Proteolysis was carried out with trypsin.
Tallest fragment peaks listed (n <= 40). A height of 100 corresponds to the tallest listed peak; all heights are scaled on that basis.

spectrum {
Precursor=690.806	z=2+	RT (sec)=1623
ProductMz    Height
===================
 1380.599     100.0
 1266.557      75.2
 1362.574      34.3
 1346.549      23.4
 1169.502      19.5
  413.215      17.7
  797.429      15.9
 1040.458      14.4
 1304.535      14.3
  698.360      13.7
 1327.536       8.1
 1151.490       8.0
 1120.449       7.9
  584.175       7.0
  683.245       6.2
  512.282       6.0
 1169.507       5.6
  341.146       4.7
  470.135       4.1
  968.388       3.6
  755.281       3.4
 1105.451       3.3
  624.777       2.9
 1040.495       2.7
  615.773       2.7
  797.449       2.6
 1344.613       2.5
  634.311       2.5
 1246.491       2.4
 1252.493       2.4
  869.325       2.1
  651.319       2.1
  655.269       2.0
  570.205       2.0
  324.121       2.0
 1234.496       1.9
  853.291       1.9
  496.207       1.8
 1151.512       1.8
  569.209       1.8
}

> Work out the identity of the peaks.
324.121 -> b3-NH3, 341.146 -> b3, 413.215 -> y3, 470.135 -> internal PEY[+79.9663], 512.282 -> y4, 584.175 -> b4, 624.777 -> y9-H2O^2+, 683.245 -> b5, 698.360 -> y5, 755.281 -> internal PEY[+79.9663]VW, 797.429 -> y6, 869.325 -> b6, 968.388 -> b7, 1040.458 -> y7, 1105.451 -> b8, 1151.490 -> y8-H2O, 1169.502 -> y8, 1234.496 -> b9, 1266.557 -> y9, 1380.599 -> precursor

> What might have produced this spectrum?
{"NPEY[+79.9663]VWVHEK": 0.99}

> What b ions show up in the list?
b3, b4, b5, b6, b7, b8 and b9.

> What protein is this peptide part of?
Probable ATP-dependent RNA helicase DDX10 (DDX10, Q13206), residues 270 to 279.